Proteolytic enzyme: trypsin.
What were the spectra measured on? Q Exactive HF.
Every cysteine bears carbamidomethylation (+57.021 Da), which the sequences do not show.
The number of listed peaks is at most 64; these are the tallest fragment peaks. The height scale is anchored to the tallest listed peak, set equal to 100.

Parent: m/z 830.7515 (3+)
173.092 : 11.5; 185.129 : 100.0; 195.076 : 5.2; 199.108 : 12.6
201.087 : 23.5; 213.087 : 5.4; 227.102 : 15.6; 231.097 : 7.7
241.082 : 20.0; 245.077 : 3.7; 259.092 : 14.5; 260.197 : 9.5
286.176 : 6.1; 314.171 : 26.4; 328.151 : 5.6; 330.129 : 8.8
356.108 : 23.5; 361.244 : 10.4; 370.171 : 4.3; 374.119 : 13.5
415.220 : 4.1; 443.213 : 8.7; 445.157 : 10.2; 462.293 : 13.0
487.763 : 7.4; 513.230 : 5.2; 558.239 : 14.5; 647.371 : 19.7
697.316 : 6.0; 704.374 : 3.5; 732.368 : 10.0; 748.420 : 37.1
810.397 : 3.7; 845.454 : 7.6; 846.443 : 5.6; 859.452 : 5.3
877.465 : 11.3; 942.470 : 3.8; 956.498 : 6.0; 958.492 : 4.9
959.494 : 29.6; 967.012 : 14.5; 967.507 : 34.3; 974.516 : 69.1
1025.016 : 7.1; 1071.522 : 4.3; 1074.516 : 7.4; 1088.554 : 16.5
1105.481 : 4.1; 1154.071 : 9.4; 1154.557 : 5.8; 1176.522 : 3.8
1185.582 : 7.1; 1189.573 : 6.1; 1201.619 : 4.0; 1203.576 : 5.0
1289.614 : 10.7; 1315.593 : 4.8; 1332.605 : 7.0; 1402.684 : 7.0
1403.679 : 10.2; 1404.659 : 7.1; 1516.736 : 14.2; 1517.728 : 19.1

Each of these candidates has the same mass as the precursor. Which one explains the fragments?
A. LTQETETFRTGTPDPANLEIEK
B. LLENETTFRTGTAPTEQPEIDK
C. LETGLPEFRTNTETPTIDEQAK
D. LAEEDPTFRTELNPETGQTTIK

D, namely LAEEDPTFRTELNPETGQTTIK. Counting the matched b and y ions gives 2 for A, 0 for B, 0 for C and 17 for D.

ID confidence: 99%
Annotated peaks: 260.20 [y2 +IK]; 361.24 [y3 +T]; 462.29 [y4 +T]; 647.37 [y6 +GQ]; 748.42 [y7 +T]; 877.47 [y8 +E]; 974.52 [y9 +P]; 487.76 [y9++]; 1088.55 [y10 +N]; 967.01 [y17++]; 185.13 [b2 +LA]; 314.17 [b3 +E]; 443.21 [b4 +E]; 558.24 [b5 +D]; 1289.61 [b11]; 1402.68 [b12 +L]; 1516.74 [b13 +N]; 859.45 [y8-H2O]; 956.50 [y9-H2O]; 1071.52 [y10-NH3]; 958.49 [y17-NH3++]; 286.18 [a3]; 415.22 [a4]; 173.09 [internal-AE-CO]; 199.11 [internal-PT]; 201.09 [internal-AE]; 213.09 [internal-DP]; 227.10 [internal-PE]; 231.10 [internal-TE]; 241.08 [internal-EE-H2O]; 245.08 [internal-ED]; 259.09 [internal-EE]; 328.15 [internal-PET]; 330.13 [internal-AEE]; 356.11 [internal-EED-H2O]; 374.12 [internal-EED]; 445.16 [internal-AEED]; 513.23 [internal-PETGQ]; 732.37 [internal-PTFRTE]; 1403.68 [b12 iso1]; 1517.73 [b13 iso1]